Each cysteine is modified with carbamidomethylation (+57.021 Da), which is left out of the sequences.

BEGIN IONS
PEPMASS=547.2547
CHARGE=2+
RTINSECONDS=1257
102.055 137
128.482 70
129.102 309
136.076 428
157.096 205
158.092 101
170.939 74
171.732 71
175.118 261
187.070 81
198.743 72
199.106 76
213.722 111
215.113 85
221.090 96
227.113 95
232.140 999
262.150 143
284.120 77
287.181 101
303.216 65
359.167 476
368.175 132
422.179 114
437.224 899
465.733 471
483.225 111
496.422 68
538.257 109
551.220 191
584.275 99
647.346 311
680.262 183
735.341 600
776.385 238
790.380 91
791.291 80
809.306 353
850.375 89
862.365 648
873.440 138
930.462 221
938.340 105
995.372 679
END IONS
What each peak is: y1 (175.12), y2 (232.14), y6 (735.34), y6(2+) (368.18), y7 (850.38), b3 (359.17), b5 (584.28), b7 (862.37), y1-17 (158.09), y2-17 (215.11), b2-17 (227.11), precursor-18(2+) (538.26), immonium Y (136.08)
Sequence: SRDPQYDGR
Probability: 98%
Modifications: none
Chemical formula: C44H68N16O17
Calculated monoisotopic mass: 1092.4948 Da
Error: +0.0 ppm
Matched intensity: 41%
Bonds covered: 5 of 8
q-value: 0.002
Taxon: Mus musculus
Residues whose order the peaks leave open: S1-R2, P4-Q5, Y6-D7
Another precursor seems to contribute: VGEEEECSR, 2+, precursor 547.72. Ions: b2 (157.10), y2 (262.15), y3 (422.18), y4 (551.22), y5 (680.26), y6 (809.31), y8 (995.37)

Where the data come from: This one is from Mus musculus. Conditions of this sample: genotype: wild type; material: intestine; extract: integral membrane fraction (carbonate-extracted); time: adult. The protein sample was treated with trypsin for digestion.